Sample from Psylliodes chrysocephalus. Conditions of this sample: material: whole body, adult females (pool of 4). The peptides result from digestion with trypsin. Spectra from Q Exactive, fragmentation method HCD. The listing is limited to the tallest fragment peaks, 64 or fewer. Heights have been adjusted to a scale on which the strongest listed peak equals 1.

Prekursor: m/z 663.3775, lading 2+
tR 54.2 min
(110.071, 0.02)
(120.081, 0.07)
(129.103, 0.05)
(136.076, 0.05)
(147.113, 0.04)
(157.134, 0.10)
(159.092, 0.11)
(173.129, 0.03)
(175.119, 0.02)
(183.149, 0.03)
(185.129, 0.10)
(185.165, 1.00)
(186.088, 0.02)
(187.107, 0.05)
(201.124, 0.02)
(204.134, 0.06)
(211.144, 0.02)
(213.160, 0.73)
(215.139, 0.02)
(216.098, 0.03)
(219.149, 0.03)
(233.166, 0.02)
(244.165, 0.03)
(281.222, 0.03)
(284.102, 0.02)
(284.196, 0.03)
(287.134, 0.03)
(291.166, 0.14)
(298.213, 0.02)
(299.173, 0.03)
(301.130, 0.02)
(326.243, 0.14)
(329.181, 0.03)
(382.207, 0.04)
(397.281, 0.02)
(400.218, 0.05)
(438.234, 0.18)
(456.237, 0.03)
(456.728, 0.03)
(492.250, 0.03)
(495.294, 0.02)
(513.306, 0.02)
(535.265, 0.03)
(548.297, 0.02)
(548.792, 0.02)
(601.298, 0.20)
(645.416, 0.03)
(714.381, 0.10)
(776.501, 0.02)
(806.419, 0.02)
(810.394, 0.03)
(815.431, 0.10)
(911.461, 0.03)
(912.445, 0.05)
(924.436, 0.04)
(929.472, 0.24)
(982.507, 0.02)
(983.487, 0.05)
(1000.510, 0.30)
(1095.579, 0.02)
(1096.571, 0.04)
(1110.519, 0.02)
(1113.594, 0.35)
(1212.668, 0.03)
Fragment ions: 120.081 is immonium F | 129.103 is y1-18 | 136.076 is immonium Y | 147.113 is y1 | 157.134 is int. LA-28 | 185.129 is int. LA | 185.165 is a2 | 186.088 is int. AN | 187.107 is y2-17 | 204.134 is y2 | 213.160 is b2 | 215.139 is int. TL | 216.098 is int. NT | 284.196 is int. VLA | 287.134 is int. ANT | 291.166 is y3 | 299.173 is int. LAN | 326.243 is b3 | 329.181 is int. NTL | 397.281 is b4 | 400.218 is int. LANT | 438.234 is y4 | 456.237 is y8-18(2+) | 456.728 is y8-17(2+) | 492.250 is y9-17(2+) | 548.297 is y10-18(2+) | 548.792 is y10-17(2+) | 601.298 is y5 | 714.381 is y6 | 815.431 is y7 | 911.461 is y8-18 | 912.445 is y8-17 | 929.472 is y8 | 982.507 is y9-18 | 983.487 is y9-17 | 1000.510 is y9 | 1095.579 is y10-18 | 1096.571 is y10-17 | 1113.594 is y10 | 1212.668 is y11
Likeliest peptide: LVLANTLYFSGK
Chance of being right: 0.99
Mods: none; Formula: C63H100N14O17; Theoretical neutral mass: 1324.7391 Da; Error: +1.0 ppm; Share of listed intensity explained: 87%; Backbone bonds with an ion: 11 of 11; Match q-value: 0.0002; Measured neutral mass: 1324.740 Da